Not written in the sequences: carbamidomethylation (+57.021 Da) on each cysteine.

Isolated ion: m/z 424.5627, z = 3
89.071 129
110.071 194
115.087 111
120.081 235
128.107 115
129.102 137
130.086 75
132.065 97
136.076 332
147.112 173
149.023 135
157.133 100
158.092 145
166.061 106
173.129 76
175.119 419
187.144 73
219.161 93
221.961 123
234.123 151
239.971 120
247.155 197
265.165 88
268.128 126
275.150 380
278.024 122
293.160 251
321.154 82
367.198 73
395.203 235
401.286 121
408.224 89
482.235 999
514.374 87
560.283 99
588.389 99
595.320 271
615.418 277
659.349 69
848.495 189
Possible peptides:
- (+42.01)-IHPTSVISGYR, strong
Mods: acetylation on the N-terminus
Molecular formula: C57H90N16O17
Precursor error: -0.6 ppm
Explained intensity: 53%
Bonds covered: 5 of 10
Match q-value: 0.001
Measured neutral mass: 1270.666 Da
Stretches of unproven order: I1-H2, P3-V6, G9-Y10
Assignments: immonium H (110.071), a1 (128.107), immonium Y (136.076), y1-NH3 (158.092), y1 (175.119), a2 (265.165), b2-H2O (275.150), b2 (293.160), y2-NH3 (321.154), y3 (395.203), y4 (482.235), b5-H2O (560.283), y5 (595.320), b6-H2O (659.349)

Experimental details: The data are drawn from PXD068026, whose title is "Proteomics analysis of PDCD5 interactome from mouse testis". Organism: Mus musculus. Sample details: material: testis; genotype: wild type; extract: PDCD5 immunoprecipitate. The proteins had been digested by trypsin. Acquisition instrument: Q Exactive Plus. Fragments with a clear isotope pattern were recalculated as singly charged ions.